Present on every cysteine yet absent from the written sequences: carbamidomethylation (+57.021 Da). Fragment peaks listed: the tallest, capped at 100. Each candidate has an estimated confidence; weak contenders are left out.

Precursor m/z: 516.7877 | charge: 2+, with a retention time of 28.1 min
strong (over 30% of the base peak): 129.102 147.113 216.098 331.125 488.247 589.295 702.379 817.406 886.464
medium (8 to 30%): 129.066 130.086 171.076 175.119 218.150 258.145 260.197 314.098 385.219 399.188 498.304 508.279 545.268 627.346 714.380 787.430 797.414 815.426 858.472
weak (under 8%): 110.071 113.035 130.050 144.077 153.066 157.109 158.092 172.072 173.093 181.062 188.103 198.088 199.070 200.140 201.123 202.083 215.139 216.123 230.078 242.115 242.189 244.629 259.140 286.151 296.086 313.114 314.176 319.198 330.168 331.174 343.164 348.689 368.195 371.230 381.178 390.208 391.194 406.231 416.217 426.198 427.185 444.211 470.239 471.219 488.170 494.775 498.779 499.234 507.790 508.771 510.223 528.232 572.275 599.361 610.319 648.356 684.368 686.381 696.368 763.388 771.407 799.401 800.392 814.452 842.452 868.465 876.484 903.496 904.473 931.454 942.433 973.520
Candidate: RIDIESTAK
Match probability: 99%
Calculated mass: 1031.5611 Da
Precursor mass error: -0.3 ppm
Bond coverage: 7 of 8
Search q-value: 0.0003
Species: Ramazzottius varieornatus
Neutral mass: 1031.561 Da
Stretches of unproven order: R1-I2
Fragment matches: 129.102 y1-H2O+; 130.086 y1-NH3+; 147.113 y1+; 200.140 y2-H2O+; 201.123 y2-NH3+; 218.150 y2+; 314.176 b5++; 319.198 y3+; 330.168 internal-IES; 348.689 b6-H2O++; 368.195 b3-NH3+; 385.219 b3+; 406.231 y4+; 498.304 b4+; 508.279 parent-NH3++; 610.319 b5-NH3+; 627.346 b5+; 648.356 y6+; 686.381 a6+; 696.368 b6-H2O+; 714.380 b6+; 763.388 y7+; 787.430 a7+; 797.414 b7-H2O+; 815.426 b7+; 858.472 a8+; 886.464 b8+
Probably co-isolated: TNDLTPSER, 2+, precursor 516.75. Ions: 175.119 y1+; 216.098 b2+; 331.125 b3+; 391.194 y3+; 444.211 b4+; 488.247 y4+; 589.295 y5+; 702.379 y6+; 817.406 y7+; 931.454 y8+

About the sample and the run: Organisms in this study: Ramazzottius varieornatus and Hypsibius exemplaris. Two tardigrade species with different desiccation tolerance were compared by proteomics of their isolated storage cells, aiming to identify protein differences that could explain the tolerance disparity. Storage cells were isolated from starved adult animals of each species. Sample conditions: material: storage cells; treatment: starved 48 h. Enzyme used for proteolysis: trypsin. The peptide ions were fragmented by HCD; the mass spectrometer was Orbitrap Exploris 480.